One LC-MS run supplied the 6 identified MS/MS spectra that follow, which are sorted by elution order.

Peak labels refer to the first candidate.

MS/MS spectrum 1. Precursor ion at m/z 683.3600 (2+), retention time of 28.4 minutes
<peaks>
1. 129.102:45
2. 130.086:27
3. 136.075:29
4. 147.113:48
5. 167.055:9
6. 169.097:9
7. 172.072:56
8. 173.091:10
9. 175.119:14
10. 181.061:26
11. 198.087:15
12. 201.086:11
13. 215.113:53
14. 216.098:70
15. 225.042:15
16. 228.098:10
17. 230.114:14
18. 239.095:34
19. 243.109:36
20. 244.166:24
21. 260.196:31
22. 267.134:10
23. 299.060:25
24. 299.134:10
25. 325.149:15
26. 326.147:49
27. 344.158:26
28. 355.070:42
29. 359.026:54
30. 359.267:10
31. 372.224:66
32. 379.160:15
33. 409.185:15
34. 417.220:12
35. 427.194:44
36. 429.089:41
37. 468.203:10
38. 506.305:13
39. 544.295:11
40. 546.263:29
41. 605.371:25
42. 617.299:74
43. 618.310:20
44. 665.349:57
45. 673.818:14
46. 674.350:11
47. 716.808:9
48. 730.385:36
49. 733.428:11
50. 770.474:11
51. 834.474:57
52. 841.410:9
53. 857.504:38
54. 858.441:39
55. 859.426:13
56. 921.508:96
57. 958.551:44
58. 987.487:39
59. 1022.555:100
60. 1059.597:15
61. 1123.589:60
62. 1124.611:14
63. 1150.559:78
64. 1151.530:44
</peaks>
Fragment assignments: 1022.555 is y9, 921.508 is y8, 834.474 is y7, 172.072 is b3, 215.113 is a4, 326.147 is b5-H2O, 147.113 is y1, 129.102 is y1-H2O, 427.194 is b6-H2O, 958.551 is y9-CH4SO, 857.504 is y8-CH4SO, 243.109 is b4, 260.196 is y2, 130.086 is y1-NH3, 344.158 is b5, 605.371 is y5, 230.114 is internal GAT, 506.305 is y4, 674.350 is precursor-H2O++, 733.428 is y6, 770.474 is y7-CH4SO, 359.267 is y3
Rank 1: GGGATTSTQVM(ox)VIK
Certainty: 90%
Molecular formula: C56H100N16O21S; Cleavages seen: 11 of 13; Protein: Methyl-CpG-binding protein 2 (MECP2, P51608); Residues the ladder does not order: none

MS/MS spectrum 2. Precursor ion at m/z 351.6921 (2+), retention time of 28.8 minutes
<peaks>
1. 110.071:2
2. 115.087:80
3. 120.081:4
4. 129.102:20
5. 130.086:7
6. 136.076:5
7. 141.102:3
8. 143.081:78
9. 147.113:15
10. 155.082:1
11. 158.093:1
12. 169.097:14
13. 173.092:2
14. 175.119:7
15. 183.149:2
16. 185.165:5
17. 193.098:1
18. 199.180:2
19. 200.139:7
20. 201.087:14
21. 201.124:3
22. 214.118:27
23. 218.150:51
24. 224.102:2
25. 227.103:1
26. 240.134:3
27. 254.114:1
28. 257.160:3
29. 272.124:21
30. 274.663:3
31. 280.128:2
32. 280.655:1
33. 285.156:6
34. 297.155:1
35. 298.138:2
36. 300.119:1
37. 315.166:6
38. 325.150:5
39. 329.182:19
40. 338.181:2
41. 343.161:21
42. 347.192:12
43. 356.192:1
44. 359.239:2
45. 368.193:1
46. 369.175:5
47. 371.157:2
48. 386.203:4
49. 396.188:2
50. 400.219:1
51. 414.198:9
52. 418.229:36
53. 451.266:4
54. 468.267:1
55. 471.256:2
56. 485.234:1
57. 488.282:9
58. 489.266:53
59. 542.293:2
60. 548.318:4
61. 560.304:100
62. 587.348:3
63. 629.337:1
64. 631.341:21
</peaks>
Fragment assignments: 560.304 is y6, 115.087 is a2, 143.081 is b2, 489.266 is y5, 218.150 is y2, 418.229 is y4, 214.118 is b3, 272.124 is internal AAE, 343.161 is internal AAAE, 631.341 is y7, 129.102 is y1-H2O, 329.182 is y3-H2O, 147.113 is y1, 201.087 is internal AE, 347.192 is y3, 200.139 is y2-H2O, 130.086 is y1-NH3, 285.156 is b4, 201.124 is y2-NH3, 257.160 is a4, 173.092 is internal AE-CO, 338.181 is b5-H2O, 471.256 is y5-H2O, 542.293 is y6-H2O, 485.234 is b6, 400.219 is y4-H2O, 254.114 is internal AAE-H2O, 280.655 is y6++, 356.192 is b5
Rank 1: AAAAAEAK
Certainty: 99%
Molecular formula: C29H51N9O11; Cleavages seen: 7 of 7; Protein: Methyl-CpG-binding protein 2 (MECP2, P51608); Residues the ladder does not order: none

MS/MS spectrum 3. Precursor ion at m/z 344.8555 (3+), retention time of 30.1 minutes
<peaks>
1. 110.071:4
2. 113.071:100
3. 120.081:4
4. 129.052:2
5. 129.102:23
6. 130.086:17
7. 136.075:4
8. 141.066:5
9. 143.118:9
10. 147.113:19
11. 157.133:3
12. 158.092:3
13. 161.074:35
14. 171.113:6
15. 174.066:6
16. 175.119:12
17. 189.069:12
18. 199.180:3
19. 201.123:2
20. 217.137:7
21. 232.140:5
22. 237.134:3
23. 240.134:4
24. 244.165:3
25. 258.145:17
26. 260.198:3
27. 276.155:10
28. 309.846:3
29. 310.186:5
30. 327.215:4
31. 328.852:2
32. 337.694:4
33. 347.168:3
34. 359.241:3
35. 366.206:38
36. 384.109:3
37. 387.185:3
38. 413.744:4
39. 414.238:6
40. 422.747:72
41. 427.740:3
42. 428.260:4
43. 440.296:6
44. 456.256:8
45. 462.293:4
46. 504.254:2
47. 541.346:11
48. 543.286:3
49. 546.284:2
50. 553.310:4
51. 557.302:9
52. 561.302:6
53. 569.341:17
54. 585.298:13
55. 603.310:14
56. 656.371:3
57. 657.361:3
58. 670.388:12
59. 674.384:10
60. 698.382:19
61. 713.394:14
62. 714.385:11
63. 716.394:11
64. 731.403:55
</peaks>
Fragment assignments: 422.747 is y7++, 731.403 is y6, 366.206 is y6++, 161.074 is a2, 129.102 is y1-H2O, 147.113 is y1, 258.145 is y2-H2O, 130.086 is y1-NH3, 713.394 is y6-H2O, 189.069 is b2, 276.155 is y2, 674.384 is y5, 143.118 is internal LG-CO, 456.256 is internal GLRE, 171.113 is internal LG, 561.302 is y4, 414.238 is y7-NH3++, 440.296 is internal LGLR, 337.694 is y5++, 413.744 is y7-H2O++, 327.215 is internal GLR, 387.185 is y3-H2O, 657.361 is y5-NH3, 656.371 is y5-H2O, 543.286 is y4-H2O
Rank 1: GMLGLREEK
Certainty: 99%
Molecular formula: C43H77N13O14S; Cleavages seen: 6 of 8; Protein: Methyl-CpG-binding protein 2 (MECP2, P51608); Residues the ladder does not order: G1-M2, R6-E7

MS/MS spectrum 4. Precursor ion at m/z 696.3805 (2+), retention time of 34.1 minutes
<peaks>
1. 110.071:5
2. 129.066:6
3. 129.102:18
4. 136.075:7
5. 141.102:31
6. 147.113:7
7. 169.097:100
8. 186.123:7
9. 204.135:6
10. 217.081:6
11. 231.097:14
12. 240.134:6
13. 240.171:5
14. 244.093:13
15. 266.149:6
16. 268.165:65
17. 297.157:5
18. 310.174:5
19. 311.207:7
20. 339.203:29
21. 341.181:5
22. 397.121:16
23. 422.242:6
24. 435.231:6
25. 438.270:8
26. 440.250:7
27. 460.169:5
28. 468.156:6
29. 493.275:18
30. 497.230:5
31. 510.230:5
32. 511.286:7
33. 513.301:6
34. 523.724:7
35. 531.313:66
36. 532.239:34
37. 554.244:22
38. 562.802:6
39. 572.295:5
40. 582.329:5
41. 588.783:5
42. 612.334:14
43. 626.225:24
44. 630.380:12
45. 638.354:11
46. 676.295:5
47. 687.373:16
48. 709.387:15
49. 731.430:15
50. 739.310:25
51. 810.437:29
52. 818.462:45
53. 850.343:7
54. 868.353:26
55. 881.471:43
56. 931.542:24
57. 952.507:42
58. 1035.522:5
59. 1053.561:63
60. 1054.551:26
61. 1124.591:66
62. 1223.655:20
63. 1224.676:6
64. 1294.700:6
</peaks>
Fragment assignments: 169.097 is b2, 1124.591 is y11, 268.165 is b3, 1053.561 is y10, 881.471 is y8, 952.507 is y9, 141.102 is a2, 810.437 is y7, 339.203 is b4, 1223.655 is y12, 129.102 is y1-H2O, 493.275 is b6-H2O, 687.373 is precursor-H2O++, 709.387 is y6, 612.334 is y12++, 638.354 is y5, 438.270 is y3, 440.250 is b5, 136.075 is Y immonium, 311.207 is a4, 147.113 is y1, 511.286 is b6, 1294.700 is y13, 422.242 is b5-H2O, 562.802 is y11++, 582.329 is b7, 240.171 is a3, 310.174 is y2
Rank 1: PAVATAATAAEKYK
Certainty: 99%
Molecular formula: C62H102N16O20; Cleavages seen: 12 of 13; Protein: Methyl-CpG-binding protein 2 (MECP2, P51608); Residues the ladder does not order: A10-E11
Further peaks fit a co-eluting peptide: GADSELSTVPSVTK, 2+, precursor 695.86. Ions: 129.066 is b2, 244.093 is b3, 460.169 is b5, 531.313 is y5, 630.380 is y6, 731.430 is y7, 818.462 is y8, 931.542 is y9

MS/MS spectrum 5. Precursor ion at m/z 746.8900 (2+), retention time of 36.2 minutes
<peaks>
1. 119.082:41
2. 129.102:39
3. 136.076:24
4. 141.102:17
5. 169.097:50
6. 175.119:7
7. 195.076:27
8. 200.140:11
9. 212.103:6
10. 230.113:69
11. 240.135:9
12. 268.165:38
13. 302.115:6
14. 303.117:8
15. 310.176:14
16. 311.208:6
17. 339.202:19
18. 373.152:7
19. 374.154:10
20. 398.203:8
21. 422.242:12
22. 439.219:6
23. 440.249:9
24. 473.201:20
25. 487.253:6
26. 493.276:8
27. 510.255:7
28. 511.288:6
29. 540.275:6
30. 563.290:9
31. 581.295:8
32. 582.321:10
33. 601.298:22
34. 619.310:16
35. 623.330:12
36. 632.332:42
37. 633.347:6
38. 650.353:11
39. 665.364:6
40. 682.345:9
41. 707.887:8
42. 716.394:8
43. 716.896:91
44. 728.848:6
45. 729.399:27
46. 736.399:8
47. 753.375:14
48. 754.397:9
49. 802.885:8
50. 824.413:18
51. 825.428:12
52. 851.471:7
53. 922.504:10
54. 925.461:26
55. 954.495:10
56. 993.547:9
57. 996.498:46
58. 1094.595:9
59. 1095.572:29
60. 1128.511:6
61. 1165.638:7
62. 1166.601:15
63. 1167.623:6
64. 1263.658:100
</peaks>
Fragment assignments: 1263.658 is y13, 230.113 is b2, 169.097 is internal PA, 996.498 is y10, 632.332 is y13++, 268.165 is internal PAV, 1095.572 is y11, 925.461 is y9, 136.076 is Y immonium, 339.202 is internal PAVA, 824.413 is y8, 141.102 is internal PA-CO, 1166.601 is y12, 310.176 is y2, 753.375 is y7, 623.330 is y13-H2O++, 440.249 is internal PAVAT, 682.345 is y6, 581.295 is y5, 398.203 is b4, 510.255 is y4, 511.288 is internal PAVATA, 439.219 is y3, 212.103 is b2-H2O
Rank 1: TQPAVATAATAAEKY
Certainty: 99%
Molecular formula: C65H105N17O23; Cleavages seen: 12 of 14; Protein: Methyl-CpG-binding protein 2 (MECP2, P51608); Residues the ladder does not order: T1-Q2, K14-Y15

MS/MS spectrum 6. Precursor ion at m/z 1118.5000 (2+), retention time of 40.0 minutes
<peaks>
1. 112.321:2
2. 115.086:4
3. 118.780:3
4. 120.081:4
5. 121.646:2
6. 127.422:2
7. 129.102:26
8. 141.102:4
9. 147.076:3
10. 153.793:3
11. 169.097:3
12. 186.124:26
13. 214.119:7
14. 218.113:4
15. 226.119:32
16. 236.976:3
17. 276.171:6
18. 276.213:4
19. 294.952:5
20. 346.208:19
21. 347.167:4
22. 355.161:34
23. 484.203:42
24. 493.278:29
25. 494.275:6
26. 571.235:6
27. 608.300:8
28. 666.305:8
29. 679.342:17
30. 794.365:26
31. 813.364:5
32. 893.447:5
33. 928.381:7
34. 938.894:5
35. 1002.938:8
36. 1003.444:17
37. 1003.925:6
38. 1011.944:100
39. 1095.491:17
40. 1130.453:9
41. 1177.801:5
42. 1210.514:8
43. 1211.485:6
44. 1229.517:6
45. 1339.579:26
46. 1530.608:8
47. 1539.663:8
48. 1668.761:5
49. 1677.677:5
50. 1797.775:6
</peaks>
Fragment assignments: 1011.944 is y18++, 484.203 is internal PQEE, 355.161 is internal PQE, 226.119 is internal PQ, 493.278 is y4, 186.124 is a2, 1339.579 is y12, 794.365 is y7, 346.208 is y3, 1095.491 is y10, 1003.444 is y18-NH3++, 679.342 is y6, 1539.663 is y14, 1210.514 is y11, 608.300 is y5, 1002.938 is y18-H2O++, 214.119 is b2, 1211.485 is b11-NH3, 276.171 is internal FK, 1797.775 is y16, 571.235 is internal PQEES, 893.447 is y8, 218.113 is y2, 120.081 is F immonium, 147.076 is y1
Rank 1: NVPQEESLEDSDVDADFKAQ
Certainty: 99%
Molecular formula: C93H142N24O40; Cleavages seen: 14 of 19; Protein: Importin subunit alpha-4 (KPNA3, O00505); Residues the ladder does not order: N1-V2, P3-Q4, S7-L8, S11-D12

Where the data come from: The sample comes from Homo sapiens. The data were collected using HCD fragmentation.